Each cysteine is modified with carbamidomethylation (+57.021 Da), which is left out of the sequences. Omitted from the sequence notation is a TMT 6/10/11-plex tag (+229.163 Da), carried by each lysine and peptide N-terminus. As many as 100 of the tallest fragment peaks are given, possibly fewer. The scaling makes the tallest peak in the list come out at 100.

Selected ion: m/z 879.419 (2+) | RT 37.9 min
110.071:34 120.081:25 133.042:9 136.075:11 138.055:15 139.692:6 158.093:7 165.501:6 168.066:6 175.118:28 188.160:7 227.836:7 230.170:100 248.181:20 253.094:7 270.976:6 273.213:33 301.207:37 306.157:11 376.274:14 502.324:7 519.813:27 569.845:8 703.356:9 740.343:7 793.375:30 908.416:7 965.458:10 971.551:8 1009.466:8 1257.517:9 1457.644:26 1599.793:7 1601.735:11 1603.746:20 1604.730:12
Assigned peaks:
m/z 120.081: imm(F)
m/z 158.093: y1-NH3
m/z 175.118: y1
m/z 230.170: intact tag
m/z 273.213: a1
m/z 301.207: b1
m/z 306.157: y2
m/z 703.356: b4
m/z 793.375: y7
m/z 908.416: y8
m/z 965.458: b6
m/z 1457.644: y12
Rank 1: APSW[+31.9898]FDTGLSEMR (0.85)
Elemental formula: C74[13C]4H117N18[15N]O25S | Bond coverage: 6 of 12 | Observed mass: 1756.823 Da | Order taken from the database: P2-W4, T7-E11

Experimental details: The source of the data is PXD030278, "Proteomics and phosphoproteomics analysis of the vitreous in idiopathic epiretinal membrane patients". The analysed material came from Homo sapiens. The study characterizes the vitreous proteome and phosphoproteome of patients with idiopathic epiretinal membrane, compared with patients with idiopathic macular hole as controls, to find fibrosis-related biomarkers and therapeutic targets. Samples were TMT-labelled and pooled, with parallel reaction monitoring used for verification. Sample conditions: material: vitreous humor. The digesting enzyme was trypsin. Which instrument and fragmentation? Orbitrap Exploris 480 and HCD.